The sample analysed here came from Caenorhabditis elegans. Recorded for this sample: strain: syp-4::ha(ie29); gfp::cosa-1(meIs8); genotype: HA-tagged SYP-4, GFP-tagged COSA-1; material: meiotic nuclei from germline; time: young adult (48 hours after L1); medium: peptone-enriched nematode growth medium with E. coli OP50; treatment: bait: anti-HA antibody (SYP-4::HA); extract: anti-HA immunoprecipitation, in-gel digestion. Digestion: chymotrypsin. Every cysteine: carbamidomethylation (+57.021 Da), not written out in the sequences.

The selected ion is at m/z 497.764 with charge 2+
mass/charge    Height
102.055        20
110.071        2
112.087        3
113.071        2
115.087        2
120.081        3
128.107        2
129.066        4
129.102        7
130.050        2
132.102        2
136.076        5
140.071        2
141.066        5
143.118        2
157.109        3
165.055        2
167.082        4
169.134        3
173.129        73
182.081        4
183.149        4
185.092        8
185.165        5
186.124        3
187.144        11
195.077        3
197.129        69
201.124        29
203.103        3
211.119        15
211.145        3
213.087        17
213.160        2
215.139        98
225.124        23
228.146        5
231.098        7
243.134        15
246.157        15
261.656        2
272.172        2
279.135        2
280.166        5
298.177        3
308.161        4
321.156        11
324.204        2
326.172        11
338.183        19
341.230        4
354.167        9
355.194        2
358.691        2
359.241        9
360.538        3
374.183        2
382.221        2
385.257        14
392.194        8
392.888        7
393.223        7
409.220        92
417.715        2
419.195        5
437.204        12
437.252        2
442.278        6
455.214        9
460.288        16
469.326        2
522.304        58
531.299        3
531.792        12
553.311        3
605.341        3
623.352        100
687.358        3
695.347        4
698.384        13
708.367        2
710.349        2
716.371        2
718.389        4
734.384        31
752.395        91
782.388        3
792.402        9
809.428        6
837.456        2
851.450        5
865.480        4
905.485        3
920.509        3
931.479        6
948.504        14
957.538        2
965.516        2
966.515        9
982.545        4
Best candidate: ELETIARY - 0.99
Modified residues: none
Bond coverage: 7 of 7
Termini: one end was not made by the enzyme
Identified fragments: 182.081 y1; 338.183 y2; 409.220 y3; 522.304 y4; 261.656 y4 2+; 623.352 y5; 752.395 y6; 865.480 y7; 243.134 b2; 321.156 y2-NH3; 392.194 y3-NH3; 605.341 y5-H2O; 734.384 y6-H2O; 225.124 b2-H2O; 354.167 b3-H2O; 455.214 b4-H2O; 102.055 a1; 215.139 a2; 203.103 internal-ET-CO; 213.087 internal-ET-H2O; 228.146 internal-AR; 231.098 internal-ET; 341.230 internal-IAR; 442.278 internal-TIAR; 112.087 immonium R-NH3; 136.076 immonium Y